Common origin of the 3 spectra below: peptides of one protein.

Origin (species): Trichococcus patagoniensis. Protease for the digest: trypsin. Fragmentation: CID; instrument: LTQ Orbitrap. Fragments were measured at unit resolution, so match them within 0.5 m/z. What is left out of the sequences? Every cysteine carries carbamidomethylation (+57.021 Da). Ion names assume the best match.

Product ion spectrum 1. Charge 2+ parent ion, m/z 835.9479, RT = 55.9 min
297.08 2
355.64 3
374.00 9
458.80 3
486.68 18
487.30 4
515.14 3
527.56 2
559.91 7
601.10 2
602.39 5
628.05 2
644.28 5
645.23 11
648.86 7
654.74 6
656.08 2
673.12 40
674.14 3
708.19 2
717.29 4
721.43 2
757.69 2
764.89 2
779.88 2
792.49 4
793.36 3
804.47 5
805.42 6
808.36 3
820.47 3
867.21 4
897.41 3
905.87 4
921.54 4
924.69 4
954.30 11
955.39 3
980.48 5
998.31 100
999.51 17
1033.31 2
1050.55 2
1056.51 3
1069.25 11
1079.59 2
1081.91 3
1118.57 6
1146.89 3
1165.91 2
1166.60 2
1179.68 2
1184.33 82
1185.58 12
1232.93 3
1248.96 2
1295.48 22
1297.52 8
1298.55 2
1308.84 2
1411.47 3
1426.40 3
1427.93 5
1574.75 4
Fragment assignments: y6 717.29, y9 998.31, y10 1184.33, y11 1297.52, b3 374.00, b5 673.12, b8 954.30, b9 1069.25, b11 1295.48, y9-H2O 980.48, b5-NH3 656.08, a5 645.23, b5 iso1 674.14, b8 iso1 955.39, y9 iso1 999.51, y11 iso1 1298.55
Putative peptide: MIEIWPAIDLIDNK
How sure: almost certain, 99%
Runners-up: none

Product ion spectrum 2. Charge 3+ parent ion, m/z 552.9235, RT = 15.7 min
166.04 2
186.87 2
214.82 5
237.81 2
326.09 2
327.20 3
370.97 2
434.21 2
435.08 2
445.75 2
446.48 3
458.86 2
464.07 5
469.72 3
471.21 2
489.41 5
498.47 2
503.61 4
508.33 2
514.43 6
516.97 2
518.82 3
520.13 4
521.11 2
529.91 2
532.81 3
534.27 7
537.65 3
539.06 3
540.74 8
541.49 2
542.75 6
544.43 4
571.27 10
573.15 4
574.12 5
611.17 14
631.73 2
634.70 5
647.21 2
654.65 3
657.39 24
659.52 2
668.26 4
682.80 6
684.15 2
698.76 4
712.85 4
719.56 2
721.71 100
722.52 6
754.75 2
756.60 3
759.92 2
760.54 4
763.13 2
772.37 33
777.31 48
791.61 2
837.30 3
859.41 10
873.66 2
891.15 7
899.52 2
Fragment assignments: y9^2+ 571.27, y11^2+ 657.39, y12^2+ 721.71, y13^2+ 772.37, b8 837.30
Putative peptide: LTEGDYGTKEEMQR
How sure: almost certain, 99%
Runners-up: none

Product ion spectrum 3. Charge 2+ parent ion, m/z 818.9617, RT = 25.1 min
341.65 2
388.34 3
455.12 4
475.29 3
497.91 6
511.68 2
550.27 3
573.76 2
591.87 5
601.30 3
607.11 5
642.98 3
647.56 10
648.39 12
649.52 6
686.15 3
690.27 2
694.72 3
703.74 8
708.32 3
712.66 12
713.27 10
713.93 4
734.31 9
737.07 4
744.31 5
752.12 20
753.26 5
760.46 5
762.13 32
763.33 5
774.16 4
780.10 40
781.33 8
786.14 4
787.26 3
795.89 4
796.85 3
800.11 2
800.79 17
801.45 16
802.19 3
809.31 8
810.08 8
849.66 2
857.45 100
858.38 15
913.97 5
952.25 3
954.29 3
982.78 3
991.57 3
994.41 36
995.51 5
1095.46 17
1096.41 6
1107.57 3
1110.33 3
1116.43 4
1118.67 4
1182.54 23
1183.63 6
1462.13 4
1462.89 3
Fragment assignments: y5 475.29, y8 760.46, y9 857.45, y10 994.41, y10^2+ 497.91, y11 1095.46, y12 1182.54, y12^2+ 591.87, y13^2+ 648.39, y14^2+ 712.66, b4 455.12, b7 780.10, y14-H2O^2+ 703.74, a7 752.12, y15^2+ or b7-H2O 762.13, y9 iso1 858.38, y10 iso1 995.51, y11 iso1 1096.41, y12 iso1 1183.63
Putative peptide: LVELSTHPITASGGVR
How sure: almost certain, 99%
Runners-up: none

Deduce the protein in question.
1-(5-phosphoribosyl)-5-[(5-phosphoribosylamino)methylideneamino] imidazole-4-carboxamide isomerase (hisA, A0A2T5IDA0).

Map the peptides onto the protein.
MIEIWPAIDLIDNK (1-14), LTEGDYGTKEEMQR (18-31), LVELSTHPITASGGVR (187-202).

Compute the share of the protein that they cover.
Out of 234 residues, 44; that is 19%.